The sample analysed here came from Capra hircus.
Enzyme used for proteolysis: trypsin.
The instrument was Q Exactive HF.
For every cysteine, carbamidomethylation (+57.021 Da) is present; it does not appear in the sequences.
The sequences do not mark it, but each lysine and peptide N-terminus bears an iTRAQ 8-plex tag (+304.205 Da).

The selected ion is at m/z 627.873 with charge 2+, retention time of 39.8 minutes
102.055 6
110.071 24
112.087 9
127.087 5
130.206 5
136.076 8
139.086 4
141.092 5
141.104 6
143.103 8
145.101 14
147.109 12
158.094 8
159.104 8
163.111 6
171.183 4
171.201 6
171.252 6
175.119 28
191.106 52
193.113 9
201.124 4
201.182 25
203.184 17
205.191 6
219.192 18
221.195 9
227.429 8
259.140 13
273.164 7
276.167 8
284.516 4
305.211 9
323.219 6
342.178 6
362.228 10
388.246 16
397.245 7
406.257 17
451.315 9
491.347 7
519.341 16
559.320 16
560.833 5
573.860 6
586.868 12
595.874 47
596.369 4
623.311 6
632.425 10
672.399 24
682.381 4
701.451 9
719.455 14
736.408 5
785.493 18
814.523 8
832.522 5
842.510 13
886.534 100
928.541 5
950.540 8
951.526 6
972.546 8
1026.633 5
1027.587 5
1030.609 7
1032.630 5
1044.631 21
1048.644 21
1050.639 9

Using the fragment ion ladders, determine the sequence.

A precursor at m/z 627.873 with charge 2+ means a neutral mass of 1253.731 Da.

For the y series, read from the C-terminus and start from water plus a proton (19.018):
y1 175.119: +156.101 = R
y2 276.167: +101.048 = T
y? 623.311: +347.144 = a gap that this step does not resolve
y? 736.408: +113.097 = L/I
From the last y ion up to MH+: 518.33 = tentatively L/I + T, after taking off the terminal +304.21, order unknown

b series, N-terminal residue first, counted from a proton (1.007):
b1 406.257: +405.250 = T with the terminal +304.21
b2 519.341: +113.084 = L/I
b3 632.425: +113.084 = L/I
b4 719.455: +87.030 = S

Joining the ladders at b 719.455 and y 276.167: 260.12 = tentatively L/I + M(+15.99), or P + Y, order unknown

These steps get as far as TLLS<gap 260.12>TR, leaving the gaps open. L is written for L/I.

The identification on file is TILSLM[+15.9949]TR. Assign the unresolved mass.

Gap 260.12 -> LM[+15.9949] (260.119)
Whole peptide: calculated 1253.732 Da, measured 1253.731.

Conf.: 0.99
Identified fragments:
m/z 112.09: imm R-NH3
m/z 158.09: y1-NH3
m/z 175.12: y1
m/z 259.14: y2-NH3
m/z 276.17: y2
m/z 305.21: tag ion
m/z 406.26: b1
m/z 491.35: a2
m/z 519.34: b2
m/z 559.32: y5-CH4SO
m/z 595.87: prec-CH4SO++
m/z 623.31: y5
m/z 632.43: b3
m/z 672.40: y6-CH4SO
m/z 701.45: b4-H2O
m/z 719.46: b4
m/z 736.41: y6
m/z 814.52: b5-H2O